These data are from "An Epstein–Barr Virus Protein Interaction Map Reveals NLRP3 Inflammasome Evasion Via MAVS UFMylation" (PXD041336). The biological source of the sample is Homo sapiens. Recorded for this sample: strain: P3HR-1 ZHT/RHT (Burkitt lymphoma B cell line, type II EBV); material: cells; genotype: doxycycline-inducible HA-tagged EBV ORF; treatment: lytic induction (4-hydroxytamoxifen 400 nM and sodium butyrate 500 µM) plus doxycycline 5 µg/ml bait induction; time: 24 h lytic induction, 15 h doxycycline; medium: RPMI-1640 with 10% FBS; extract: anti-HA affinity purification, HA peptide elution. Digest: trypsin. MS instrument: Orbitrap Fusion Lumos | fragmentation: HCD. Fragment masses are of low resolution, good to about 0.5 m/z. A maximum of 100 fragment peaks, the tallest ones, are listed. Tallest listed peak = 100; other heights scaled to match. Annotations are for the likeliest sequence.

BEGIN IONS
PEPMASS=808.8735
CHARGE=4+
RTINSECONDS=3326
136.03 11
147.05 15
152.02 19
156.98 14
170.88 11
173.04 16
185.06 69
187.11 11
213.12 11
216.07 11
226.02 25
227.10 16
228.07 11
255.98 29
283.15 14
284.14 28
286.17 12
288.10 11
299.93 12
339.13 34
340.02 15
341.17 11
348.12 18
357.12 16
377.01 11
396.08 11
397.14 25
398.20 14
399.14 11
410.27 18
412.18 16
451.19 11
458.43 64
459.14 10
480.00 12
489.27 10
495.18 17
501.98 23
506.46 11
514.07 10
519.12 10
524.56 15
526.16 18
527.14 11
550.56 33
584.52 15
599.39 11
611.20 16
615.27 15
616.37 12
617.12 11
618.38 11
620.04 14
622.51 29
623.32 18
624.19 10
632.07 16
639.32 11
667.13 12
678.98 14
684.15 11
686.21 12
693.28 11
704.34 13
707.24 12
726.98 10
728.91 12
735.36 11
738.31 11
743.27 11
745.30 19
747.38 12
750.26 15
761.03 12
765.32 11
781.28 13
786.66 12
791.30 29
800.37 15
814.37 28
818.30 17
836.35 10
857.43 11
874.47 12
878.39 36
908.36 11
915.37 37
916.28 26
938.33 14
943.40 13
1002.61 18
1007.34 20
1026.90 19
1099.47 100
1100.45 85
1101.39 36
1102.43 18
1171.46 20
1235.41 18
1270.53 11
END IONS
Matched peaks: 632.07 is y5+, 818.30 is y7+, 915.37 is y8+, 458.43 is y8++, 1099.47 is y10+, 550.56 is y10++, 185.06 is b2+, 255.98 is b3+, 357.12 is b4+, 615.27 is y5-NH3+, 743.27 is y6-H2O+, 800.37 is y7-H2O+, 339.13 is b4-H2O+, 750.26 is b9-H2O+, 156.98 is a2+ or y1-H2O+, 916.28 is y8+ isotope, 1100.45 is y10+ isotope
Ranking:
- (+42.01)-AAATADPGAGNPQPGDSSGGGAGGGLPSPGEQELSR (confidence 90%)
Theoretical neutral mass: 3231.4665 Da
Explained intensity: 33%
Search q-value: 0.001
Taxon: Homo sapiens
Neutral mass: 3231.465 Da
Order not shown by the fragments: A1-A2, A5-L26, P27-S28, G30-E31, Q32-R36